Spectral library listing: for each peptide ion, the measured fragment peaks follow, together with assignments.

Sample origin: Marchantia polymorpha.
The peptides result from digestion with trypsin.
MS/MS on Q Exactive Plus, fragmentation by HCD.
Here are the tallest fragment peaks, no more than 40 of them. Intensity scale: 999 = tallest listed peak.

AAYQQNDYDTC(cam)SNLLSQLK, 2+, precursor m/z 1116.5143
101.071 164 immonium Q
129.102 96 y1-H2O
136.075 981 immonium Y
147.112 180 y1
181.097 217
240.096 92
257.123 186 internal QQ
260.196 261 y2
292.128 768 internal YQ
306.144 284 b3
323.171 224
358.136 104 internal QND
363.165 99 internal AYQ
388.254 217 y3
420.184 128 internal YQQ
434.203 276 b4
469.166 154
475.286 999 y4
562.260 221 b5
588.369 422 y5
649.256 115
676.305 94 b6
701.456 204 y6
774.296 91 b7-NH3
791.325 162 b7
815.497 167 y7
890.903 114 y15-H2O++
902.526 324 y8
954.936 200 y16-H2O++
1045.481 104 y17++
1062.556 344 y9
1163.604 451 y10
1278.633 664 y11
1441.697 471 y12
1556.719 290 y13
1670.764 503 y14
1781.793 237 y15-NH3
1782.830 125
1798.838 177 y15
1799.816 136
Confidence: 99%

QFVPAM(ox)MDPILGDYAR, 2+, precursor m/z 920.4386
120.080 328 immonium F
129.102 279
136.075 273 immonium Y
147.113 228
159.091 259
169.133 155 internal VP-CO
175.118 332 y1
197.127 170 internal VP
231.113 167
235.108 210 internal YA
248.139 327 a2
254.149 219
258.123 206 b2-H2O
263.102 228
276.133 560 b2
316.132 223 internal PAM(ox)
331.140 182
375.201 458 b3
409.218 159 y3
562.201 319 internal PAM(ox)MD
581.265 205 y5
694.347 158 y6
701.339 212 y13-CH4SO++
728.339 201
733.342 721 y13++
782.876 313 y14++
856.410 181 y15++
862.499 189
904.486 999 y8
911.432 347 parent-H2O++
957.989 185
1014.529 222
1019.498 240
1124.528 188
1150.548 256 y10
1368.717 180
1401.677 841 y13-CH4SO
1455.661 291
1465.678 929 y13
1466.658 238
Confidence: 95%

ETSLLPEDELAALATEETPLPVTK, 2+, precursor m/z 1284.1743
201.123 120 internal SL
243.133 129 internal EL
248.160 135 y2
300.118 339 b3-H2O
318.128 238 b3
342.128 134 internal PED
367.195 124
385.206 247 internal ELAA
395.191 150
403.217 167 a4
413.202 825 b4-H2O
415.255 105 internal TSLL
431.212 600 b4
444.280 656 y4
471.170 273 internal PEDE
499.276 114
516.300 330 a5
526.287 318 b5-H2O
544.296 365 b5
584.256 252 internal PEDEL
654.414 574 y6
655.290 211 internal PEDELA
726.328 225
755.466 189 y7
839.415 259
884.503 130 y8
910.445 103
1012.525 310 y19++
1013.543 225 y9
1069.059 130 y20++
1114.595 400 y10
1185.631 770 y11
1251.581 109
1298.717 435 y12
1369.754 534 y13
1440.794 415 y14
1441.780 216
1553.876 211 y15
2024.048 999 y19
2025.978 164
Confidence: 99%

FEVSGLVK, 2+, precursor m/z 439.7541
102.055 41 immonium E
103.054 25
120.081 999 immonium F
128.106 21
129.102 53 y1-H2O
130.086 49 y1-NH3
136.075 78
147.112 75 y1
173.128 179
175.118 45
183.112 22
186.091 72
201.123 57
227.101 29
228.169 16 y2-H2O
244.128 25 internal VSG
246.181 104 y2
249.122 463 a2
258.144 59 internal SGL
277.117 248 b2
326.169 38
329.216 68
357.212 122 y7-H2O++
385.254 106
416.279 34
449.254 23
456.282 30
458.259 18
468.243 19
486.253 27
503.316 175 y5
531.290 27
562.341 18
602.385 444 y6
676.365 20
677.365 72
678.358 73
713.416 52 y7-H2O
731.427 167 y7
779.400 35
Confidence: 99%